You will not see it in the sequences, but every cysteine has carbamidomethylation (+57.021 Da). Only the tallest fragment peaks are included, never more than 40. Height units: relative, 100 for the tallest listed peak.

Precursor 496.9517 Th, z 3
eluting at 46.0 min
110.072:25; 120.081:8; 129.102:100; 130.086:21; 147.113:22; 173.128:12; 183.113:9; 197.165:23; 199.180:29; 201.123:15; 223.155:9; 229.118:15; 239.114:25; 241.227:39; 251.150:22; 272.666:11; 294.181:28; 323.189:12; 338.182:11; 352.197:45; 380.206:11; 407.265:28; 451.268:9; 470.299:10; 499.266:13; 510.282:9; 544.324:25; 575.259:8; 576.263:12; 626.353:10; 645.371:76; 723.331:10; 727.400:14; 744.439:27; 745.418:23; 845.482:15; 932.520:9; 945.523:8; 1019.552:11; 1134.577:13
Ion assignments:
| m/z | ion |
|---|---|
| 147.113 | y1 +K |
| 294.181 | y2 +F |
| 407.265 | y3 +L |
| 544.324 | y4 +H |
| 272.666 | y4^2 |
| 645.371 | y5 +T |
| 323.189 | y5^2 |
| 744.439 | y6 +V |
| 845.482 | y7 +T |
| 932.520 | y8 +S |
| 1019.552 | y9 +S |
| 510.282 | y9^2 |
| 1134.577 | y10 +D |
| 470.299 | b4 |
| 945.523 | b9 |
| 129.102 | y1-H2O |
| 130.086 | y1-NH3 |
| 626.353 | b6-H2O |
| 727.400 | b7-H2O |
| 173.128 | internal TV-CO |
| 183.113 | internal TV-H2O |
| 201.123 | internal TV |
| 223.155 | internal HL-CO |
| 229.118 | internal LD |
| 239.114 | internal TH |
| 251.150 | internal HL |
| 338.182 | internal VTH |
| 352.197 | internal THL |
| 451.268 | internal VTHL |
| 499.266 | internal THLF |
| 110.072 | H immonium |
| 120.081 | F immonium |
Shortlist: {"KLLDSSTVTHLFK": 0.99}
Modified residues: none | Formula: C68H113N17O20 | Calculated mass: 1487.8348 Da | Matched intensity: 81% | Bonds covered: 10 of 12 | From protein: Proteasome subunit alpha type-6 (PSMA6, P60900) | Protein positions: 59-71 | Protein's organism: Homo sapiens | Stretches of unproven order: K1-L3

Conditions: Material from Homo sapiens was analysed. Fragmentation was done with HCD.